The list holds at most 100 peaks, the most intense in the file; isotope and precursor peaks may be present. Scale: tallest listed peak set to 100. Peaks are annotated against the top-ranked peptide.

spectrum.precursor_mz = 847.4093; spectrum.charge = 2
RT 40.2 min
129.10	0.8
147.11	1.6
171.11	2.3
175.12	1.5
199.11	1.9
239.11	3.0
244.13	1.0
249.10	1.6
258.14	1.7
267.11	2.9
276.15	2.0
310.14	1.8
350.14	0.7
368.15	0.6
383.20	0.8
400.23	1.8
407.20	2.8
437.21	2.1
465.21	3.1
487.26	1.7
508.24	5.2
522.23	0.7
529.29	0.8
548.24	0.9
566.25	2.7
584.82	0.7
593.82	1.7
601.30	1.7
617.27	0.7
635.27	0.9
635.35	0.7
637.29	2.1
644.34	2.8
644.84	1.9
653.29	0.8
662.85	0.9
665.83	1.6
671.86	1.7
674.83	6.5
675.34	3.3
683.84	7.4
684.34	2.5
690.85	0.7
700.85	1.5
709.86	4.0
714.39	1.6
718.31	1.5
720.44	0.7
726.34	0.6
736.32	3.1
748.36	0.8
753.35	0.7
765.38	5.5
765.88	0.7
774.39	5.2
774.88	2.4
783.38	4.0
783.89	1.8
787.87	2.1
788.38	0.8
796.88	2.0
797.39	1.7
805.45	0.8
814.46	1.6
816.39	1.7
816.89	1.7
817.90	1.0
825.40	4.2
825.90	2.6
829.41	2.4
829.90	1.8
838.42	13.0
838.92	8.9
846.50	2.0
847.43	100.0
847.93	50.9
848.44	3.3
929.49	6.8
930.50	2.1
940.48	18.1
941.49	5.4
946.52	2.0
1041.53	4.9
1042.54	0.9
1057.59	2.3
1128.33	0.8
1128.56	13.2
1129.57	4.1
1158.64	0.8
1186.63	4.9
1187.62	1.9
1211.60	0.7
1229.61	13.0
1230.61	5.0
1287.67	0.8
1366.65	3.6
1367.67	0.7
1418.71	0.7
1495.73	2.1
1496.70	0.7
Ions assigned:
y1	175.12
y3	400.23
y4	487.26
y5	601.30
y6	714.39
y8	940.48
y9	1041.53
y10	1128.56
y11	1229.61
y12	1366.65
y12++	683.84
y13++	748.36
y14++	796.88
b2	199.11
b4	465.21
b5	566.25
b6	653.29
y3-NH3	383.20
y11-H2O	1211.60
y12-H2O++	674.83
y14-H2O++	787.87
b3-H2O	310.14
b5-H2O	548.24
b7-H2O	736.32
a2	171.11
a4	437.21
HT internal	239.11
EH-H2O internal	249.10
EH internal	267.11
EHT-H2O internal	350.14
EHT internal	368.15
y12-H2O++ isotope	675.34
y12++ isotope	684.34
y14-H2O++ isotope	788.38
y14++ isotope	797.39
y8 isotope	941.49
y9 isotope	1042.54
y10 isotope	1129.57
y11 isotope	1230.61
y12 isotope	1367.67
Rank 1: TPEHTSTPELNSPQR (0.99)
Mods: none
Mass error: -1.6 ppm
Source protein: WD repeat and coiled-coil-containing protein (Wdcp, Q6NV72)
Taxon: Mus musculus
Neutral mass: 1692.804 Da
Residues whose order the peaks leave open: P8-E9, P13-Q14

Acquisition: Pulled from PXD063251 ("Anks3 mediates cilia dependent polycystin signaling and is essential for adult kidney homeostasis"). organism=Mus musculus. The sample: strain: Pkd1 flox/flox; Pax8rtTA; TetOCre; material: primary kidney cell culture; extract: anti-Anks3 immunoprecipitate, 75 kDa gel band. Proteolysis: trypsin. Acquisition instrument: Q Exactive Plus.